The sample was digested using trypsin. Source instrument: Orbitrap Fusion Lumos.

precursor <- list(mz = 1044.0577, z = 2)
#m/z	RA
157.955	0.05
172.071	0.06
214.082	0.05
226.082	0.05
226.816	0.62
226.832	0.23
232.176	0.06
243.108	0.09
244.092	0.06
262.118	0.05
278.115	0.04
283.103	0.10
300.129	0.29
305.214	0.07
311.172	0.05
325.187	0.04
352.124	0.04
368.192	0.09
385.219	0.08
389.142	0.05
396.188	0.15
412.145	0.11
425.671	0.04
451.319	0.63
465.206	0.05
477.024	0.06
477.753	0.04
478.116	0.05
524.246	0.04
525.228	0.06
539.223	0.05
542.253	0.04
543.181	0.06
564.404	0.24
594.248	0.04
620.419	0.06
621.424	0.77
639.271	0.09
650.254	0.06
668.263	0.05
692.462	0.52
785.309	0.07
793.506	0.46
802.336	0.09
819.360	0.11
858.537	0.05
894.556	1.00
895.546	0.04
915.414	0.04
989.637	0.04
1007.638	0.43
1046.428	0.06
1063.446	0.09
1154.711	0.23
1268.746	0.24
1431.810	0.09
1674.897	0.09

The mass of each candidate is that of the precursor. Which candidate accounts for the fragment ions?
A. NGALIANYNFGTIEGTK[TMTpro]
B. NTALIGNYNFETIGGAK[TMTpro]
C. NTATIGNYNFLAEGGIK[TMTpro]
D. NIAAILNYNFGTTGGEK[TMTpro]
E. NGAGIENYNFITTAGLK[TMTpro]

(E)

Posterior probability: 99%
Matched peaks: 451.319 (y1) | 564.404 (y2) | 621.424 (y3) | 692.462 (y4) | 793.506 (y5) | 894.556 (y6) | 1007.638 (y7) | 1154.711 (y8) | 1268.746 (y9) | 1431.810 (y10) | 1674.897 (y12) | 172.071 (b2) | 243.108 (b3) | 300.129 (b4) | 542.253 (b6) | 819.360 (b8) | 989.637 (y7-H2O) | 226.082 (b3-NH3) | 283.103 (b4-NH3) | 396.188 (b5-NH3) | 524.246 (b6-H2O) | 525.228 (b6-NH3) | 639.271 (b7-NH3) | 802.336 (b8-NH3) | 1063.446 (b10-NH3) | 244.092 (int(EN)) | 262.118 (int(NF)) | 278.115 (int(NY)) | 539.223 (int(NYNF)) | 305.214 (tag ion)